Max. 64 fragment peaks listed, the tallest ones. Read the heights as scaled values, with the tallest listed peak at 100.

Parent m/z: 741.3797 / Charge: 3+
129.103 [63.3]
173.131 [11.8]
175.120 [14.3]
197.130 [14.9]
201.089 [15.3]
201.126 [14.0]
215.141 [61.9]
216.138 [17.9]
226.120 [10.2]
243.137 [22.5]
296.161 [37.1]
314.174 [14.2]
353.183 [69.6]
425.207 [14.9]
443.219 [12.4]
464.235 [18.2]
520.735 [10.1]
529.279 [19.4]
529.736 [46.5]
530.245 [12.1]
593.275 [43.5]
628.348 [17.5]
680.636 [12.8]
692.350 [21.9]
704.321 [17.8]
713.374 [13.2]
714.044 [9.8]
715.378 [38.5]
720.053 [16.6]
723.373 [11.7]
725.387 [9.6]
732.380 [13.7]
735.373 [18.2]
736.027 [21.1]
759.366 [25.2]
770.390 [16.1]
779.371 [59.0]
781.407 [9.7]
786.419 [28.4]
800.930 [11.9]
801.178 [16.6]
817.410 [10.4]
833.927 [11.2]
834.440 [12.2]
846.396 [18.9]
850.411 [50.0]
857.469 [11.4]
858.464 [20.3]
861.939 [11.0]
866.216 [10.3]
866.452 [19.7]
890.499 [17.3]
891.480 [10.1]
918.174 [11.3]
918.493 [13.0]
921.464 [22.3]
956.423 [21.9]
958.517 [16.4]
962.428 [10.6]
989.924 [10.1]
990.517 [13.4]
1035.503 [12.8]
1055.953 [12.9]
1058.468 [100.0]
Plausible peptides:
1. EIAELKM(ox)KDLNAASVEAAM(ox)R, probability 99%
Modifications: oxidation on M7 and oxidation on M19; Molecular formula: C92H160N26O33S2; Precursor error: +4.1 ppm; Bond coverage: 12 of 19; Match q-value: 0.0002; From protein: Large ribosomal subunit protein uL11 (rplK, A0A8S0W6S9); Location: 107-126; Neutral mass: 2221.117 Da
Matched peaks:
215.141	a2
779.371	y7
850.411	y8
593.275	y5
715.378	y7-CH4SO
296.161	b3-H2O
786.419	y8-CH4SO
243.137	b2
921.464	y9
692.350	y6
529.279	b9-NH3²⁺
464.235	y4
735.373	prec-H2O³⁺
628.348	y6-CH4SO
720.053	prec-CH4SO³⁺
958.517	y18-CH4SO²⁺
425.207	b4-H2O
175.120	y1
314.174	b3
990.517	y18²⁺
713.374	b13-H2O²⁺
1035.503	y10
443.219	b4
833.927	y15²⁺

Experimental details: Organism: Acididesulfobacillus acetoxydans. Sample details: strain: DSM 29876; material: cells; medium: anoxic basal medium with glycerol and yeast extract; time: mid-exponential phase; treatment: sulfate as electron acceptor (20 mM sulfate). The peptides result from digestion with trypsin. Run on Orbitrap Exploris 480, fragmented with HCD.